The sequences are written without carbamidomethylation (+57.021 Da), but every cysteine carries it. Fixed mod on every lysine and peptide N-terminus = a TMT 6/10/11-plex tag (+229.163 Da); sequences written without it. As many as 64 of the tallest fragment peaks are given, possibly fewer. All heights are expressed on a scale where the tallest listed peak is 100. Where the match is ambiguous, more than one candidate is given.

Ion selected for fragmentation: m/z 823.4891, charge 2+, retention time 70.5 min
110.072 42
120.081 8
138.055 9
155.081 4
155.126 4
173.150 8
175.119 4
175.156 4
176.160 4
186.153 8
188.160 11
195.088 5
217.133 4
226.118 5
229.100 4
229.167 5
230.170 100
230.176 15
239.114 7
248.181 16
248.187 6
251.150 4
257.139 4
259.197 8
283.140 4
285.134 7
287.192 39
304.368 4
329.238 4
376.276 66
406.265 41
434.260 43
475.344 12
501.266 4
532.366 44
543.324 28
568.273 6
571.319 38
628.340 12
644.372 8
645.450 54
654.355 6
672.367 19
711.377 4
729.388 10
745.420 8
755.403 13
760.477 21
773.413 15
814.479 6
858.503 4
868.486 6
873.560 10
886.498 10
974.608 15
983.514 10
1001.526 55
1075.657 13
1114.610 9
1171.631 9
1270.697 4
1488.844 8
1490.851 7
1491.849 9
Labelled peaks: 376.276: y1, 475.344: y2, 532.366: y3, 645.450: y4, 760.477: y5, 873.560: y6, 974.608: y7, 1075.657: y8, 287.192: b1, 434.260: b2, 571.319: b3, 672.367: b4, 773.413: b5, 886.498: b6, 1001.526: b7, 501.266: b7^2, 1114.610: b8, 1171.631: b9, 1270.697: b10, 654.355: b4-H2O, 755.403: b5-H2O, 868.486: b6-H2O, 983.514: b7-H2O, 259.197: a1, 406.265: a2, 543.324: a3, 644.372: a4, 745.420: a5, 858.503: a6, 814.479: p-H2O^2, 239.114: internal-HT, 257.139: internal-FH-CO, 285.134: internal-FH, 110.072: imm H, 120.081: imm F, 230.170: whole tag
Best hit: GFHTTIDIGVK (confidence 99%)
Elemental formula: C70[13C]8H126N16[15N]2O20; Precursor error: +1.9 ppm; Explained intensity: 81%; Bond coverage: 10 of 10; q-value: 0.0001; From protein: Calponin-3 (CNN3, Q15417)

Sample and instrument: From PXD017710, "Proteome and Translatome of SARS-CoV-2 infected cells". The sample derives from Homo sapiens. Sample details: run type: fraction series; material: cells; fraction: 8. Enzymatic digestion was performed using trypsin. Mass spectrometer: Q Exactive HF. Fragmentation method: HCD.